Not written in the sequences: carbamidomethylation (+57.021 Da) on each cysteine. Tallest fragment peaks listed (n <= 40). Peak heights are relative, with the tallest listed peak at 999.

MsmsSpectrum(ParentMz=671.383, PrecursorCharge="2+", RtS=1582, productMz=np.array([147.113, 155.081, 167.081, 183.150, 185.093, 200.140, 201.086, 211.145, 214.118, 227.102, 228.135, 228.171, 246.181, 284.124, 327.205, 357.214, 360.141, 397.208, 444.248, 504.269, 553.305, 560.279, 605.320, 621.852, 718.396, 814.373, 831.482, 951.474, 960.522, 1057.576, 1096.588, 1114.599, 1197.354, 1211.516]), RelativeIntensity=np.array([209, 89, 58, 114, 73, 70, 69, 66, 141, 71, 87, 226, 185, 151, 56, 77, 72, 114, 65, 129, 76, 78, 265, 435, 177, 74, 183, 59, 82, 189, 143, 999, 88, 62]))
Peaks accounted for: y_1 at 147.113; y_2 at 246.181; y_4 at 504.269; y_5 at 605.320; y_6 at 718.396; y_7 at 831.482; y_8 at 960.522; y_9 at 1057.576; y_10 at 1114.599; y_11++ at 621.852; b_2 at 228.171; b_10 at 1096.588; y_3-H2O at 357.214; b_2-NH3 at 211.145; int GP at 155.081; int PE at 227.102; int GPE at 284.124; int TEE at 360.141; int GPEI at 397.208
Peptide call: VKGPEIITEEVK
How sure: secure
Could also be: nothing close
Modified residues: none
Formula: C60H104N14O20
Share of listed intensity explained: 77%
Bonds covered: 10 of 11
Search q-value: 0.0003
Stretches of unproven order: none

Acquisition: Recorded for this sample: organism: Plasmodium falciparum. enzyme=trypsin. Precursor fragmentation: HCD.